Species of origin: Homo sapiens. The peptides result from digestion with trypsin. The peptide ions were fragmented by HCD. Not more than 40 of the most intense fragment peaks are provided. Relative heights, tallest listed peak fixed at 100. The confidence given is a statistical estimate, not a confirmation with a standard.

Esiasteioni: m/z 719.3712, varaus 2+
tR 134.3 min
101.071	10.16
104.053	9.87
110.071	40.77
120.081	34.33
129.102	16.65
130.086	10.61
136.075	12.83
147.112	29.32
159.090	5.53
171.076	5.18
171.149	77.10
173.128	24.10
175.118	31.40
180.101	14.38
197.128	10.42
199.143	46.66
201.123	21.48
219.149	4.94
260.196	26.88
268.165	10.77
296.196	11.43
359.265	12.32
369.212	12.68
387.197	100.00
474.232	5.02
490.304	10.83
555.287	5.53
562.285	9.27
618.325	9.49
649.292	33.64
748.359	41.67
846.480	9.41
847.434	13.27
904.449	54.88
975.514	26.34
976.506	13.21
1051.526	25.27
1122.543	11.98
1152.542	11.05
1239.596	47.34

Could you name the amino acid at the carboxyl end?
Arginine, written R.

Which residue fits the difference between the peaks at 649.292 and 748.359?
For a gap of 99.067, the match is valine (V), with residue mass 99.068.

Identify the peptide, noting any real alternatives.
  VVSTFGVVFDPDR, secure, 99%

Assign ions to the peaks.
y3+ (387.197), a2+ (171.149), y8+ (904.449), y11+ (1239.596), b2+ (199.143), y6+ (748.359), F immonium (120.081), y5+ (649.292), y1+ (175.118), y7+ (847.434), b4-H2O+ (369.212), b3-H2O+ (268.165)